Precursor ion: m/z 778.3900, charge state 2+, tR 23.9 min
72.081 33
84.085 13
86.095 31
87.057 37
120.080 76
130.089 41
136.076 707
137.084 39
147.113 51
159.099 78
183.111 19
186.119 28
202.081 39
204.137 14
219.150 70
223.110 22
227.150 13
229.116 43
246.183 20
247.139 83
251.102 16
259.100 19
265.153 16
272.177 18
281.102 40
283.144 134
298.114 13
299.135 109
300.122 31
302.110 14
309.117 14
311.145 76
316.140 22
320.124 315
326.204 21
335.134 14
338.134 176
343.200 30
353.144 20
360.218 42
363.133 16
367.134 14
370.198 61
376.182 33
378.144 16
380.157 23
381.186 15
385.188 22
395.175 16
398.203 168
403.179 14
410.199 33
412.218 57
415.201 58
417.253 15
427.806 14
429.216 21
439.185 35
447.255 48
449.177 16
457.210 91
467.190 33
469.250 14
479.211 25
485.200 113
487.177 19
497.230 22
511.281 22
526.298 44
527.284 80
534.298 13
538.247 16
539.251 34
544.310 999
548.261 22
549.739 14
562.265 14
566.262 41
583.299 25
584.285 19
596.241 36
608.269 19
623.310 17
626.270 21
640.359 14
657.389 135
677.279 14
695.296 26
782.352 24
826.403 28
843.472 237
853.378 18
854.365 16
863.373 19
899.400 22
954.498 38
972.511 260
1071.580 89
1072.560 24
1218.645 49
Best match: SSYFVEWIPSNVK
Certainty: confident
Modifications: none | Bond coverage: 10 of 12 | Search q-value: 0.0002 | Protein: Tubulin beta chain (LOC410559, A0A7M7MTG4) | Residues: 360-372 | Species: Apis mellifera | Residues the ladder does not order: S1-Y3
Peaks accounted for: immonium V 72.081, immonium L/I 86.095, immonium N 87.057, immonium F 120.080, y1-17 130.089, immonium Y 136.076, y1 147.113, internal-SN 202.081, internal-FV-28 219.150, internal-SY-28 223.110, internal-VE 229.116, y2 246.183, internal-FV 247.139, internal-SY 251.102, internal-PSN 299.135, b3-18 320.124, b3 338.134, y3-17 343.200, y3 360.218, internal-FVE 376.182, internal-PSNV 398.203, internal-IPSN 412.218, internal-VEW 415.201, internal-EWI 429.216, y4 447.255, a4 457.210, b4-18 467.190, b4 485.200, y5-18 526.298, y5-17 527.284, internal-YFVE 539.251, y5 544.310, internal-FVEW 562.265, b5-18 566.262, b5 584.285, y6-17 640.359, y6 657.389, b6-18 695.296, y7 843.472, b7 899.400, y8-18 954.498, y8 972.511, y9 1071.580, y10 1218.645

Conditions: Sample source (organism): Apis mellifera. Recorded for this sample: material: sperm; time: adult male, 2-3 weeks after emergence; method: MudPIT, strong cation exchange then C18, Agilent QTOF. Proteins were digested with trypsin.